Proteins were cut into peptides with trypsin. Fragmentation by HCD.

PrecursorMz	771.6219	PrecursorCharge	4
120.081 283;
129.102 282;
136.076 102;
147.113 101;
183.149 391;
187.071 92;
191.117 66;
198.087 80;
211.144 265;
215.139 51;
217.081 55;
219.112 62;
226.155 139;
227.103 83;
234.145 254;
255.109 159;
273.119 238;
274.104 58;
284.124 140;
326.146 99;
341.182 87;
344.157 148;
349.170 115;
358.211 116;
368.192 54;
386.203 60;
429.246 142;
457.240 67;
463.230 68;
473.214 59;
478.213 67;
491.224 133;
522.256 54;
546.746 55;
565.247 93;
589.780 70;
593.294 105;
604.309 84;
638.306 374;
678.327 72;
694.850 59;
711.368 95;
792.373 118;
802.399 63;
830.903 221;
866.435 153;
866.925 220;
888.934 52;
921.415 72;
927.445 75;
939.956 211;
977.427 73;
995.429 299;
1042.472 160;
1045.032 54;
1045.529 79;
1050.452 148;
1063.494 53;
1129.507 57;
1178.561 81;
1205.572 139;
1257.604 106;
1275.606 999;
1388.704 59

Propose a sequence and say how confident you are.
TKEYASEGEPLFAGGSAIPKEENLSEDSK (confidence 99%)

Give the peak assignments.
1275.606 y11+, 183.149 int(PL-CO), 638.306 y11++, 995.429 b9+, 120.081 immonium F, 129.102 y1-H2O+, 211.144 int(PL), 234.145 y2+, 273.119 int(AGGS), 830.903 y16++, 939.956 y18++, 1050.452 y9+, 284.124 int(GEP), 226.155 int(PK), 1205.572 b11+, 792.373 y7+, 358.211 int(PLF), 349.170 y3+, 1257.604 y11-H2O+, 593.294 b5+, 136.076 immonium Y, 147.113 y1+, 711.368 int(PKEENL), 565.247 y5+, 187.071 int(EG), 341.182 b3-H2O+, 227.103 int(EP), 1178.561 y10+, 1045.529 y20++ M+1, 977.427 b9-H2O+, 678.327 y6+, 921.415 y8+, 589.780 y10++, 478.213 y4+, 191.117 int(FA-CO), 802.399 y15++, 219.112 int(FA), 694.850 y12++, 1388.704 y12+, 274.104 int(SEG), 217.081 int(SE), 546.746 b10++, 522.256 b4+, 1045.032 y20++

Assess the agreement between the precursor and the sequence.
Theoretical m/z 771.6227; mass error -1.1 ppm.

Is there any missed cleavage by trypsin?
Cleavage did not occur after K2 and K20; the total is 2.